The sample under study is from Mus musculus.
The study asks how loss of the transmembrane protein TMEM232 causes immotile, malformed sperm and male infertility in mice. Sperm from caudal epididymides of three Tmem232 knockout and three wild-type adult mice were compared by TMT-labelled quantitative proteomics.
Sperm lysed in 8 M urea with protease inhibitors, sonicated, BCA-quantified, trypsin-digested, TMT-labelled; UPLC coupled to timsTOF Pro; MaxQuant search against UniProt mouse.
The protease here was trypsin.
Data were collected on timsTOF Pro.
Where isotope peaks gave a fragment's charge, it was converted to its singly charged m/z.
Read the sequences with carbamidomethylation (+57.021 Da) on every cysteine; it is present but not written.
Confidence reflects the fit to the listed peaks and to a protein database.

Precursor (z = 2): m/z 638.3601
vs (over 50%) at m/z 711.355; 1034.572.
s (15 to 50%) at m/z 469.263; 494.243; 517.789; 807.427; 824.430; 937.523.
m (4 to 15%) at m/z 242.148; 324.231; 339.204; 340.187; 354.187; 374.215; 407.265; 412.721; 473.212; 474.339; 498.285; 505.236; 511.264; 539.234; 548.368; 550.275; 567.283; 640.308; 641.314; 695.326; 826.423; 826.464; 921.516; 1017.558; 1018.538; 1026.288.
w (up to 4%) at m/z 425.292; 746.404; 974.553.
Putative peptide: LQPLIAEHQAR
Confidence in the match: high, 99%
Could also be: n/a
Mods: none | Calculated mass: 1274.7095 Da | Error: -3.0 ppm | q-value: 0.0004 | Taxon: Mus musculus | Measured neutral mass: 1274.706 Da | Specificity: one end was not made by the enzyme | Stretches of unproven order: L1-Q2, Q9-R11
Ions assigned: 374.215 y3, 511.264 y4, 640.308 y5, 711.355 y6, 824.430 y7, 412.721 y7(2+), 937.523 y8, 469.263 y8(2+), 1034.572 y9, 517.789 y9(2+), 242.148 b2, 339.204 b3, 494.243 y4-NH3, 1017.558 y9-NH3